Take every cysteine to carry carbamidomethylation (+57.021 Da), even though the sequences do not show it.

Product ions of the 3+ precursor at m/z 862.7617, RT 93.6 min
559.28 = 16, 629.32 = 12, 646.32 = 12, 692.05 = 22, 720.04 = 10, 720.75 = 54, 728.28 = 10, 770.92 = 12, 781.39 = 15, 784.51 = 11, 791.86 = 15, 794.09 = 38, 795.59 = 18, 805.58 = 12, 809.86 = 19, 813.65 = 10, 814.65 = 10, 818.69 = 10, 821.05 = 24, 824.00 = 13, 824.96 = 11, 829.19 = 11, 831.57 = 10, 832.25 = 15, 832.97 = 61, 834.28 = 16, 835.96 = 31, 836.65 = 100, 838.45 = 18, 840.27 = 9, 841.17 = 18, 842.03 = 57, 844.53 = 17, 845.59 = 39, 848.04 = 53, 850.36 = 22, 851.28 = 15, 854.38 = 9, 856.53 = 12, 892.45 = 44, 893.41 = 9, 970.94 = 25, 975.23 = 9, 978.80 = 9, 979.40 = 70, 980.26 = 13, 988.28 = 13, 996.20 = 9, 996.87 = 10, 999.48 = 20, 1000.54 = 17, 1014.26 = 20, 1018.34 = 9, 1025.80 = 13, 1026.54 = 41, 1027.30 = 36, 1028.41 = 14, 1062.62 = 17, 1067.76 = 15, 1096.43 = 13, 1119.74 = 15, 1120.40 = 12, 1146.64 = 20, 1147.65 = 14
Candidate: no peptide assigned

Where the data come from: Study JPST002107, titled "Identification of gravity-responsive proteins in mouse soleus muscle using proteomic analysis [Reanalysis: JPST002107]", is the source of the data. Organism of origin: Mus musculus. Peptides were produced with trypsin as the protease. Setup: LTQ Orbitrap Elite, CID. Low-resolution MS/MS; allow 0.5 m/z on fragment masses.